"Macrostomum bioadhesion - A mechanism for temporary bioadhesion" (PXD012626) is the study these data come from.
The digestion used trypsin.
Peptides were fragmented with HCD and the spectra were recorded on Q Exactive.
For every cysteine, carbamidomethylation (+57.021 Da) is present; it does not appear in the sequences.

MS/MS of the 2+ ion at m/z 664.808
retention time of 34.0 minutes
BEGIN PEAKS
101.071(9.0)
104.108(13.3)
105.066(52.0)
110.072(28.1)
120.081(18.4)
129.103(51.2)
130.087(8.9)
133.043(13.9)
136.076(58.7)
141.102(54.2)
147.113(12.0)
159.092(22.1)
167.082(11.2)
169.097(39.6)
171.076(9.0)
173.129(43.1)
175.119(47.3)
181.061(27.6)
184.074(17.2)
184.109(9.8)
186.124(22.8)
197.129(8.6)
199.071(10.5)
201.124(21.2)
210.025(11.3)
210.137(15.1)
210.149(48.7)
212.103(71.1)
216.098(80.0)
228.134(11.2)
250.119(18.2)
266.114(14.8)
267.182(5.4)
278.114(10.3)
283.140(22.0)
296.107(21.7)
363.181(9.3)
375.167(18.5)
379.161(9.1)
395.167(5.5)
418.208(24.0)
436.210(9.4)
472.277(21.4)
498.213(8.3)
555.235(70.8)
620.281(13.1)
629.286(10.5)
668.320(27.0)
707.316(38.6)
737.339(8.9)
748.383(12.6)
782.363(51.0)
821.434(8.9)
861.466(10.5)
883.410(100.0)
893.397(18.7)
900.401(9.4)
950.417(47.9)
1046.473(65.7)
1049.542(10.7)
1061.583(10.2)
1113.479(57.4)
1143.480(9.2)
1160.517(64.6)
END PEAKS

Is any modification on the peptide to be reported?
Nope.

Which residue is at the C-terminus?
Arginine, i.e. R.

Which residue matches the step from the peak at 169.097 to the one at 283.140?
The interval measures 114.043 and matches asparagine (N), residue mass 114.043.

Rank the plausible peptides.
APNYTNLGCYR
ID confidence: 0.99
Other candidates: none in contention

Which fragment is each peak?
883.410 = y7+; 555.235 = y4+; 1046.473 = y8+; 1160.517 = y9+; 136.076 = imm Y; 141.102 = a2+; 782.363 = y6+; 175.119 = y1+; 169.097 = b2+; 668.320 = y5+; 283.140 = b3+; 375.167 = internal PNY; 266.114 = b3-NH3+; 133.043 = imm C(cam); 620.281 = y10-H2O++; 629.286 = y10++; 1143.480 = y9-NH3+; 379.161 = internal NYT; 498.213 = y3+

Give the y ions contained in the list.
y1, y3, y4, y5, y6, y7, y8, y9 and y10.

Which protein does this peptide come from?
WSC domain-containing protein (BOX15_Mlig000239g1, A0A267DCR3), residues 26 to 36 (not unique: other genes encoding it, 3).

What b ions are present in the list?
b2 and b3.